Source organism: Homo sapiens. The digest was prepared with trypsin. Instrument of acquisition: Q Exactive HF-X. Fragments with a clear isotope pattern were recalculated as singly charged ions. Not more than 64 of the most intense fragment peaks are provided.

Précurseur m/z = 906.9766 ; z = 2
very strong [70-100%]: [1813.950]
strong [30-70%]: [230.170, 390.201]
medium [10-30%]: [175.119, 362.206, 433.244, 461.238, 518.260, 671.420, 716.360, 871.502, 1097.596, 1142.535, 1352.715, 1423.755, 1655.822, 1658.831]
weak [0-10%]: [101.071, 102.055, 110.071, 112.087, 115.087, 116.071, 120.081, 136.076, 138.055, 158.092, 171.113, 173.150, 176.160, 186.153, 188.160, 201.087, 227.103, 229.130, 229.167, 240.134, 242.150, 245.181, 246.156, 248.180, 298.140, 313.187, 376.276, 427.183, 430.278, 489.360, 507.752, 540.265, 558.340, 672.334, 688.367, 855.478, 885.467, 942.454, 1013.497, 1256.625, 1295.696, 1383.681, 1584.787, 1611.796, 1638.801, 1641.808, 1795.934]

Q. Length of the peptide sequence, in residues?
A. The peptide is 15 residues long.

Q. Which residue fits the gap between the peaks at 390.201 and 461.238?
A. That is a gap of 71.037, so it matches alanine (A) (residue mass 71.037).

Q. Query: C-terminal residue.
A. R = arginine.

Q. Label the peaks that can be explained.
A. 101.071 imm. Q | 102.055 imm. E | 112.087 imm. R-NH3 | 158.092 y1-NH3+ | 175.119 y1+ | 201.087 EA internal | 227.103 PE internal | 229.130 y2-NH3+ | 230.170 tag ion | 242.150 LQ internal | 246.156 y2+ | 298.140 PEA internal | 313.187 LQA internal | 362.206 a1+ | 390.201 b1+ | 427.183 PEAE internal | 430.278 y4+ | 433.244 a2+ | 461.238 b2+ | 518.260 b3+ | 540.265 PEAEL internal | 558.340 y5+ | 671.420 y6+ | 688.367 a5+ | 716.360 b5+ | 871.502 y8+ | 942.454 b7+ | 1013.497 b8+ | 1097.596 y10+ | 1142.535 b9+ | 1295.696 y12+ | 1352.715 y13+ | 1383.681 b11+ | 1423.755 y14+

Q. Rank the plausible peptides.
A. [TMT6plex]-C[Carbamidomethyl]AGPTPEAELQALAR, probability 99%